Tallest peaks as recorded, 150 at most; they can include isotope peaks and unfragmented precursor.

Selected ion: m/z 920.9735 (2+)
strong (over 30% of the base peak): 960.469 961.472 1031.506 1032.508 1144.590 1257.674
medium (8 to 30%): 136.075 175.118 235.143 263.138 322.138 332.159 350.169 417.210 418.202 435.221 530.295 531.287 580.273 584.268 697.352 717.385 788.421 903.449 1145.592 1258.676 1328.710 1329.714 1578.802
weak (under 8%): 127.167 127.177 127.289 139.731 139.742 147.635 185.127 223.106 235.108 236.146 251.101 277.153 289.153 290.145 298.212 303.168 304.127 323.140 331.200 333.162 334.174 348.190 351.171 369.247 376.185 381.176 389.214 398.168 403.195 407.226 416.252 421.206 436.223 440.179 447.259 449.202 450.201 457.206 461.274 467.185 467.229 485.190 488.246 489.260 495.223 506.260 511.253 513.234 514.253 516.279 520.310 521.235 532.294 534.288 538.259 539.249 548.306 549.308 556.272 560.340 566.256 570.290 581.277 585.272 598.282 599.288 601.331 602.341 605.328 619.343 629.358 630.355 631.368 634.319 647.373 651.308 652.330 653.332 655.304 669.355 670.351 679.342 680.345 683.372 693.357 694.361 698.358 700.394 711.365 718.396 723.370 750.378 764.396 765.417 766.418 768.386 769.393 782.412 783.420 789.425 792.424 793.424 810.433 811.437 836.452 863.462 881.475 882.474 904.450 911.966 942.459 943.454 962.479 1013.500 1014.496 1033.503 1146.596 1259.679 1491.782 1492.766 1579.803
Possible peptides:
1. YVSYALLAGDASVLQDR [99%]
Modified residues: none | Molecular formula: C82H129N21O27 | Share of listed intensity explained: 80% | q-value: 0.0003 | Measured neutral mass: 1839.932 Da
Identified fragments:
175.118: y1
290.145: y2
418.202: y3
531.287: y4
630.355: y5
717.385: y6
788.421: y7
903.449: y8
960.469: y9
1031.506: y10
1144.590: y11
1257.674: y12
1328.710: y13
1491.782: y14
1578.802: y15
263.138: b2
350.169: b3
513.234: b4
584.268: b5
697.352: b6
810.433: b7
881.475: b8
942.459: y9-H2O
1013.500: y10-H2O
332.159: b3-H2O
495.223: b4-H2O
566.256: b5-H2O
679.342: b6-H2O
792.424: b7-H2O
863.462: b8-H2O
235.143: a2
556.272: a5
669.355: a6
911.966: parent-H2O^2
185.127: internal-AL
223.106: internal-SY-CO
235.108: internal-YA
251.101: internal-SY
298.212: internal-ALL
304.127: internal-SYA-H2O
322.138: internal-SYA
348.190: internal-YAL
369.247: internal-ALLA
421.206: internal-VSYA
435.221: internal-SYAL
461.274: internal-YALL
136.075: Imm-Y
236.146: a2+i
323.140: internal-SYA+i
333.162: b3-H2O+i
351.171: b3+i
436.223: internal-SYAL+i
532.294: y4+i
585.272: b5+i
680.345: b6-H2O+i
698.358: b6+i
789.425: y7+i
793.424: b7-H2O+i
811.437: b7+i
882.474: b8+i
904.450: y8+i
943.454: y9-H2O+i
961.472: y9+i
962.479: y9+2i
1014.496: y10-H2O+i
1032.508: y10+i
1033.503: y10+2i
1145.592: y11+i
1146.596: y11+2i
1258.676: y12+i
1259.679: y12+2i
1329.714: y13+i
1579.803: y15+i

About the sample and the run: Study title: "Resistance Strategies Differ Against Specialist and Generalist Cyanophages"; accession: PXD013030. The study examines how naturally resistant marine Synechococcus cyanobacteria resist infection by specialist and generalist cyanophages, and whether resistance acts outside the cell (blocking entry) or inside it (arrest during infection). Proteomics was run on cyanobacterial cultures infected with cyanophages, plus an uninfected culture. Sample conditions: organism: Synechococcus; treatment: cyanophage infection. Cleavage enzyme: trypsin. The instrument was Q Exactive, and the fragmentation method was HCD.